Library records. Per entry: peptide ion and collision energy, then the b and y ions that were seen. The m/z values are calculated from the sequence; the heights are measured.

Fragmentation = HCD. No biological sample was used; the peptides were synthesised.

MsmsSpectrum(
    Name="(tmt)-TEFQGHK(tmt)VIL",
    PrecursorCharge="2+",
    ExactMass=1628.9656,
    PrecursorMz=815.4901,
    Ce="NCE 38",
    peaks={331.218: (210, "b1"), 460.260: (370, "b2"), 465.238: (20, "b6++"), 607.329: (190, "b3"), 643.867: (999, "b7++"), 693.401: (729, "b8++"), 701.512: (190, "y4"), 735.387: (220, "b4"), 749.943: (330, "b9++"), 792.409: (180, "b5"), 838.571: (90, "y5"), 895.593: (130, "y6"), 929.468: (200, "b6"), 1023.651: (70, "y7"), 1170.720: (70, "y8"), 1299.762: (40, "y9")}
)

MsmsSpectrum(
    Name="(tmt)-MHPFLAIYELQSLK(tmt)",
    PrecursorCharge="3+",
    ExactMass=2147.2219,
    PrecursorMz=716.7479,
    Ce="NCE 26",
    peaks={352.729: (20, "y4++"), 371.699: (70, "b4++"), 376.276: (370, "y1"), 409.271: (30, "y5++"), 428.241: (170, "b5++"), 463.760: (779, "b6++"), 489.360: (290, "y2"), 498.270: (90, "b2"), 520.302: (480, "b7++"), 555.324: (20, "y7++"), 576.392: (589, "y3"), 601.833: (230, "b8++"), 666.355: (999, "b9++"), 704.450: (450, "y4"), 722.897: (290, "b10++"), 742.391: (30, "b4"), 786.926: (240, "b11++"), 817.534: (220, "y5"), 830.442: (130, "b12++"), 855.475: (50, "b5"), 926.512: (110, "b6"), 946.577: (140, "y6"), 1039.596: (150, "b7"), 1109.640: (140, "y7"), 1202.659: (40, "b8"), 1222.724: (30, "y8"), 1293.762: (10, "y9"), 1331.702: (70, "b9"), 1444.786: (40, "b10")}
)

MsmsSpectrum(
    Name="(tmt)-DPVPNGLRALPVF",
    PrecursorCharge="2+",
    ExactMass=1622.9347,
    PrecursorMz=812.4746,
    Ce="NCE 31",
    peaks={345.197: (999, "b1"), 362.207: (83, "y3"), 442.250: (83, "b2"), 539.814: (83, "b8++"), 541.318: (291, "b3"), 542.319: (83, "y10++"), 631.875: (125, "b10++"), 680.401: (42, "b11++"), 729.935: (166, "b12++"), 1083.631: (250, "y10"), 1262.742: (42, "b10"), 1279.752: (583, "y12")}
)

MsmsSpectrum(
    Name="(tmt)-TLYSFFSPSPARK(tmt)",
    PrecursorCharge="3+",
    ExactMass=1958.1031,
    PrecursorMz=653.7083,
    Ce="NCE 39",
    peaks={266.692: (30, "y2++"), 302.211: (20, "y3++"), 331.218: (999, "b1"), 350.737: (250, "y4++"), 376.276: (719, "y1"), 394.253: (30, "y5++"), 442.779: (509, "y6++"), 444.302: (689, "b2"), 486.295: (250, "y7++"), 532.377: (40, "y2"), 559.830: (180, "y8++"), 603.414: (20, "y3"), 607.365: (500, "b3"), 633.364: (230, "y9++"), 676.880: (440, "y10++"), 694.397: (749, "b4"), 700.467: (140, "y4"), 758.411: (460, "y11++"), 787.499: (70, "y5"), 792.425: (110, "b12++"), 814.954: (410, "y12++"), 841.466: (679, "b5"), 884.552: (390, "y6"), 971.584: (240, "y7"), 988.534: (240, "b6"), 1075.566: (220, "b7"), 1118.652: (150, "y8"), 1259.651: (60, "b9"), 1265.720: (70, "y9"), 1352.752: (110, "y10")}
)

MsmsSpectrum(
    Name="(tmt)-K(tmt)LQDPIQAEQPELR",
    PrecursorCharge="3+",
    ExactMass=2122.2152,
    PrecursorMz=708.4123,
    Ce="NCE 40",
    peaks={175.119: (170, "y1"), 288.203: (240, "y2"), 294.218: (110, "b1++"), 350.760: (80, "b2++"), 414.789: (170, "b3++"), 417.246: (10, "y3"), 472.302: (999, "b4++"), 514.298: (120, "y4"), 520.829: (140, "b5++"), 577.371: (100, "b6++"), 587.428: (70, "b1"), 641.400: (110, "b7++"), 642.357: (110, "y5"), 676.919: (40, "b8++"), 700.512: (30, "b2"), 741.440: (40, "b9++"), 771.400: (50, "y6"), 805.469: (10, "b10++"), 828.571: (30, "b3"), 842.437: (120, "y7"), 943.598: (100, "b4"), 970.495: (120, "y8"), 1083.579: (30, "y9"), 1153.734: (10, "b6"), 1180.632: (360, "y10"), 1295.659: (20, "y11"), 1536.802: (10, "y13")}
)

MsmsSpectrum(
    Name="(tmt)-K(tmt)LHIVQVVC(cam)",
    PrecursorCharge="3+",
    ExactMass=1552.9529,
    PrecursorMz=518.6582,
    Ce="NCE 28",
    peaks={179.048: (539, "y1"), 278.117: (180, "y2"), 419.289: (80, "b3++"), 475.831: (110, "b4++"), 525.365: (230, "b5++"), 589.395: (849, "b6++"), 638.929: (999, "b7++"), 688.463: (380, "b8++")}
)